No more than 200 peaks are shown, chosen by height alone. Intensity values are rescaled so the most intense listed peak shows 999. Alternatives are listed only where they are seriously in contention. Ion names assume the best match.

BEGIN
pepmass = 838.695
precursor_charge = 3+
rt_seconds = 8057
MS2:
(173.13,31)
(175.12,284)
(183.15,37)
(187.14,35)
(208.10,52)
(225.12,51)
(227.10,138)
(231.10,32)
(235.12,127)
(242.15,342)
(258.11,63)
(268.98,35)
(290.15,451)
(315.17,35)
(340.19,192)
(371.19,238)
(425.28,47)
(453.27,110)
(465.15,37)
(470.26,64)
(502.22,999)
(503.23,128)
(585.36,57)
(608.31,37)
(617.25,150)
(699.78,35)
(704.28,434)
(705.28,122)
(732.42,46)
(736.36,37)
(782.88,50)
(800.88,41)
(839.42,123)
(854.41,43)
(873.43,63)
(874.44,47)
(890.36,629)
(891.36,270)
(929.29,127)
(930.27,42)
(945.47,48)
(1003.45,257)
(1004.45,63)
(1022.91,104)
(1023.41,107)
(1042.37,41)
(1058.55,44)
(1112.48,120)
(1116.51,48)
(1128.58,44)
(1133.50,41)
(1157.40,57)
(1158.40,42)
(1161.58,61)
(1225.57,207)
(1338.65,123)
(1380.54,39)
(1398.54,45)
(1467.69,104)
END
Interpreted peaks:
- y1 +R, 175.12
- y2 +D, 290.15
- y4 +PD, 502.22
- y5 +D, 617.25
- y6 +S, 704.28
- y7 +W, 890.36
- y8 +L, 1003.45
- y17++, 1022.91
- b2 +IQ, 242.15
- b3 +E, 371.19
- b4 +V, 470.26
- b12, 1398.54
- b2-NH3, 225.12
- int. PH, 235.12
- int. QE, 258.11
- y4 isotope, 503.23
- y6 isotope, 705.28
- y7 isotope, 891.36
- y8 isotope, 1004.45
- y17++ isotope, 1023.41
First choice: IQEVPHEGPM[Oxidation]C[Methylthio]DLLWSDPDDR, confident
Mods: oxidation on M10 and methylthio (MMTS) blocking on C11
Chemical formula: C106H160N28O37S3
Share of listed intensity explained: 66%
Bond coverage: 11 of 20

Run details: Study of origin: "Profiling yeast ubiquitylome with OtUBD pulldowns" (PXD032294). The sample comes from Saccharomyces cerevisiae. Experimental condition: material: whole cell lysate, affinity pulldown eluate; medium: YPD; time: mid-exponential phase. Peptides were produced with trypsin as the protease. Source instrument: Q Exactive.